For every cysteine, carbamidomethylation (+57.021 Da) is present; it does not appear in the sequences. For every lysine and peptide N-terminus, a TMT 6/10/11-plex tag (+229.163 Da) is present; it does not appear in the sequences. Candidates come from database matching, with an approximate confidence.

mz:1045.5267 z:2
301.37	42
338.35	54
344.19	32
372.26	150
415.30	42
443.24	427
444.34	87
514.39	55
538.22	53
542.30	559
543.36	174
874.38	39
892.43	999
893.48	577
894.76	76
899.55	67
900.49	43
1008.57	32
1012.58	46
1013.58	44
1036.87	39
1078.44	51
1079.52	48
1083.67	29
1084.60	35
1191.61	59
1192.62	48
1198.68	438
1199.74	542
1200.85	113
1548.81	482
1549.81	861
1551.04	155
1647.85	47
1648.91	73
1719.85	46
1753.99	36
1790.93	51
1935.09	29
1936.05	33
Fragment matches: y2 +YR 338.35, y4 +AE 538.22, y8 892.43, y10 +AD 1078.44, y11 +I 1191.61, y14 +PME 1548.81, y15 +V 1647.85, b1 +A 301.37, b2 +A 372.26, b3 +A 443.24, b4 +V 542.30, b7 +PME 899.55, b8 +I 1012.58, b9 +A 1083.67, b10 +D 1198.68, y8-H2O 874.38, a2 344.19, a3 415.30, a4 514.39, b3 iso1 444.34, b4 iso1 543.36, y8 iso1 893.48, b7 iso1 900.49, y11 iso1 1192.62
Possible peptides:
  AAAVPMEIADGPAEAEYR (0.99)
Chemical formula: C88[13C]4H145N22[15N]O30S; Intensity explained: 68%; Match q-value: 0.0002

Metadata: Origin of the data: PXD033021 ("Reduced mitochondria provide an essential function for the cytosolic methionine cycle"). Biological source: Paratrimastix pyriformis. Conditions of this sample: material: cells; tmt channels: differential centrifugation subcellular fractions (LOPIT). Proteolytic enzyme: trypsin. Setup: Orbitrap Fusion, CID. Expect fragment mass errors of up to 0.5 m/z.